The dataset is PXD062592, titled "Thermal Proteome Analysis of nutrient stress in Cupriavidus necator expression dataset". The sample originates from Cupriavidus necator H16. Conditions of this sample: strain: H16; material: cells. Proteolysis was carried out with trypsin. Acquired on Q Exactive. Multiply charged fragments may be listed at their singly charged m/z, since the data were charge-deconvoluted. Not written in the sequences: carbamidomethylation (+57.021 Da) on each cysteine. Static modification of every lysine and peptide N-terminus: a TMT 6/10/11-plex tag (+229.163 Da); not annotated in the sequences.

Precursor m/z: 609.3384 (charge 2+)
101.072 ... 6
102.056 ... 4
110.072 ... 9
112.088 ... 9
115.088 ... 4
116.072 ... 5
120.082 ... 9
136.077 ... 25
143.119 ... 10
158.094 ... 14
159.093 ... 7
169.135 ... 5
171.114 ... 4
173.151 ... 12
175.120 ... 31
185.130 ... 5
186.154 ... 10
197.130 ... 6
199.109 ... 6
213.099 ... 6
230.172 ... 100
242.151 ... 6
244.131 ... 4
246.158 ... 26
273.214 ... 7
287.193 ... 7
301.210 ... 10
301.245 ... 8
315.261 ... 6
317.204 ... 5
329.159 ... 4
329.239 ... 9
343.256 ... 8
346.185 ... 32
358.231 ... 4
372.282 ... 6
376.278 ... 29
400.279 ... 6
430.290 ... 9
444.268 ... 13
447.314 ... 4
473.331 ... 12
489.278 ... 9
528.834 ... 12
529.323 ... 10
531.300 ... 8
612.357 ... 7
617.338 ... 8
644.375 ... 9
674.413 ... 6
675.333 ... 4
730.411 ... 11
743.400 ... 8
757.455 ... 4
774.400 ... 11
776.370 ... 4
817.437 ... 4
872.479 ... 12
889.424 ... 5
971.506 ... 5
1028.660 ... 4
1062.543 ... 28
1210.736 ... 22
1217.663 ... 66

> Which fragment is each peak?
175.120 is y1, 346.185 is y3, 774.400 is y7, 889.424 is y8, 329.239 is b1, 444.268 is b2, 531.300 is b3, 644.375 is b4, 757.455 is b5, 872.479 is b6, 158.094 is y1-NH3, 329.159 is y3-NH3, 301.245 is a1, 1217.663 is p

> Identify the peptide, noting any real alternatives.
VDSLLDNGR (confident)

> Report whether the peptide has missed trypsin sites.
Missed sites: 0.